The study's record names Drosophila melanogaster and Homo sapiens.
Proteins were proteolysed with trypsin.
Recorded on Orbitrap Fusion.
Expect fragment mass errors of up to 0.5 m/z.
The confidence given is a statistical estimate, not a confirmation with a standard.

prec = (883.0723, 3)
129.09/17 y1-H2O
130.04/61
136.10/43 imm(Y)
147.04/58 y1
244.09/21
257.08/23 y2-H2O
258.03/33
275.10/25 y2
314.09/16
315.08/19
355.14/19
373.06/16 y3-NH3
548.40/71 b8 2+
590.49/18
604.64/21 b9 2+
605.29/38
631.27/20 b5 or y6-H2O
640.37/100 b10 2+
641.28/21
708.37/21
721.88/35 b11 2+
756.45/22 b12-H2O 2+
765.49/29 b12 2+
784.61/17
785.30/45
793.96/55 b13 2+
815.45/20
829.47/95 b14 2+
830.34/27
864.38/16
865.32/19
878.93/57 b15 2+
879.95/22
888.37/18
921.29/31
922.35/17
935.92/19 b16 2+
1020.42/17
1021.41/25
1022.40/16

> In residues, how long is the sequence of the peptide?
23 residues in total.

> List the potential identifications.
HQVEHYWDLAYSGAVLEASTDQQ (very high)

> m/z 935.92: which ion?
mz=935.92; ion=b16 2+; description=the first 16 residues (HQVEHYWDLAYSGAVL), charge 2+

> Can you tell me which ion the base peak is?
It is b10 2+ at m/z 640.37: the first 10 residues (HQVEHYWDLA), charge 2+.